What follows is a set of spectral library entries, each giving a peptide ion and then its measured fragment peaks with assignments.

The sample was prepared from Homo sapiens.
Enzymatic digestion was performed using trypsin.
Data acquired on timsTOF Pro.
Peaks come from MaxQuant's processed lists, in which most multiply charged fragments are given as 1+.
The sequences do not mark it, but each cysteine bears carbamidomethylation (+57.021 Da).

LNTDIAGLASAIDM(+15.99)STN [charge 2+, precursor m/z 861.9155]
251.116 <21>
271.098 <16>
296.162 <19>
303.126 <15> <y3-H2O>
328.110 <16>
333.185 <15>
338.207 <20>
350.099 <24>
351.163 <15>
381.246 <20>
404.169 <19>
405.214 <19>
423.213 <17>
425.248 <39>
426.194 <41> <b4-H2O>
444.211 <100> <b4>
455.217 <30>
475.253 <19>
480.206 <19>
483.185 <15>
511.284 <39>
529.301 <36>
532.241 <34>
533.305 <25>
535.217 <23>
538.760 <20>
540.300 <21>
569.338 <26>
570.234 <20>
570.332 <49>
583.200 <20> <y5>
594.298 <41>
599.280 <20>
629.317 <18>
640.310 <22>
652.790 <20>
658.353 <22>
685.342 <29> <b7>
686.785 <23>
694.653 <28>
696.211 <30>
696.284 <37> <y6>
729.387 <26>
731.327 <34>
737.360 <26>
757.353 <22>
762.912 <41>
769.330 <25>
781.411 <70> <b8-NH3>
798.440 <33> <b8>
799.438 <39>
805.928 <38>
853.456 <34>
854.361 <66> <y8>
855.477 <42>
869.471 <30> <b9>
899.777 <34>
918.529 <21>
918.677 <18>
920.402 <37>
925.395 <39> <y9>
957.459 <24>
963.495 <15>
972.501 <31>
1000.035 <20>
1009.525 <46> <b11-H2O>
1011.936 <15>
1014.541 <43>
1017.546 <62>
1027.543 <15> <b11>
1039.503 <24>
1052.177 <22>
1071.582 <56>
1078.497 <27>
1080.845 <39>
1087.906 <34>
1095.502 <23> <y11>
1104.856 <32>
1105.526 <50>
1106.514 <42>
1107.910 <32>
1139.576 <24>
1158.544 <19>
1166.594 <21>
1169.267 <24>
1186.765 <21>
1195.892 <22>
1224.869 <30>
1269.627 <32>
1272.557 <15>
1281.944 <16>
1292.252 <26>
1292.911 <22>
1306.751 <19>
1394.177 <22>
1456.691 <67>
1489.714 <19> <b15>
1633.752 <19>
1677.890 <30>
1703.905 <25>
Conf.: 99%